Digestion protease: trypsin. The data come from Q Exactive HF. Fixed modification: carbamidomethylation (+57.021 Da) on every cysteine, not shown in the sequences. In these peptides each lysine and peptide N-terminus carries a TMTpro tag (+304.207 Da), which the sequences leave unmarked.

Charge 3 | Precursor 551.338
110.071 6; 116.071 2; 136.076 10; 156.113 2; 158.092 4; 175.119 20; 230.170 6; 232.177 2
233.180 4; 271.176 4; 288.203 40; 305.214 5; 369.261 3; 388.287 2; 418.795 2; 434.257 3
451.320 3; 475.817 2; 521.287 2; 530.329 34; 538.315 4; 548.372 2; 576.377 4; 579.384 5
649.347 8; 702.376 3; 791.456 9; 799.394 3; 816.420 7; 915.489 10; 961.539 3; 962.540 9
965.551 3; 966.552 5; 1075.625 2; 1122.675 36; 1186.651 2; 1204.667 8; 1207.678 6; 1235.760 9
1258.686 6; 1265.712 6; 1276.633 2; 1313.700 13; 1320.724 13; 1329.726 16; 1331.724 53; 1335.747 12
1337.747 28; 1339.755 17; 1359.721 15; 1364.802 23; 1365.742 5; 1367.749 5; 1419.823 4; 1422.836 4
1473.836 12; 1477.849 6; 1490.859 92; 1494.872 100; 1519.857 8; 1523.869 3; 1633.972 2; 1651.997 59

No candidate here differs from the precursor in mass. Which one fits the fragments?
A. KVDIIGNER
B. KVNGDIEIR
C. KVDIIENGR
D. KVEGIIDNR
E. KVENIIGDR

Option B, KVNGDIEIR.

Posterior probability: 0.99
Annotation: 175.119 -> y1 +R | 288.203 -> y2 +I | 530.329 -> y4 +IE | 702.376 -> y6 +GD | 816.420 -> y7 +N | 915.489 -> y8 +V | 369.261 -> b1^2+ +K | 418.795 -> b2^2+ +V | 475.817 -> b3^2+ +N | 1122.675 -> b5 +GD | 1235.760 -> b6 +I | 1364.802 -> b7 +E | 158.092 -> y1-NH3 | 271.176 -> y2-NH3 | 799.394 -> y7-NH3 | 1651.997 -> prec | 305.214 -> intact tag